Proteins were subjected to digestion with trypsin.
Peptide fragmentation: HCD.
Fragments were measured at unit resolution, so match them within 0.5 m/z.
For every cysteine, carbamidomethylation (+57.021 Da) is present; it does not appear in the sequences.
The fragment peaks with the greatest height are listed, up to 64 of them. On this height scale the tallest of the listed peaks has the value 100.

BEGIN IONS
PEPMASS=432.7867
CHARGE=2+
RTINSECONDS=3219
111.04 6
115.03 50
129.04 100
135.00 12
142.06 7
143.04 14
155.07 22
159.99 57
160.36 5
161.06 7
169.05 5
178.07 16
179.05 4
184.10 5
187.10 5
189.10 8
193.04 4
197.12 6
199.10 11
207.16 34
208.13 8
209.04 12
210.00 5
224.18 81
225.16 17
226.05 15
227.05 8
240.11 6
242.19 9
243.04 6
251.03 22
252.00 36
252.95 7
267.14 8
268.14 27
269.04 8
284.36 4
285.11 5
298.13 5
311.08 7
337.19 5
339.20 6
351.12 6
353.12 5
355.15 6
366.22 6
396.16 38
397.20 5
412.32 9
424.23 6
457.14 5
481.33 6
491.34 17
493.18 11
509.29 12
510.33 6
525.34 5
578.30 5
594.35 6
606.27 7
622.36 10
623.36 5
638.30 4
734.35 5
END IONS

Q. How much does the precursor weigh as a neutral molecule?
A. 863.559 Da, i.e. (m/z − 1.00728) × 2.

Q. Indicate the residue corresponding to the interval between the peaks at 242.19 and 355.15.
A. Taking the difference yields 112.96, in agreement with leucine or isoleucine (L/I), residue mass 113.08.

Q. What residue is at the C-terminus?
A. K, lysine.

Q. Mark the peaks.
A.
129.04  y1-18
224.18  b2-18
242.19  b2
267.14  y2-17
284.36  y2
337.19  b3-18
355.15  b3

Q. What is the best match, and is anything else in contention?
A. QLILLHK, 0.90

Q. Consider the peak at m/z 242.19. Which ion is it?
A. m/z 242.19 is b2: the first 2 residues (QL), charge 1+.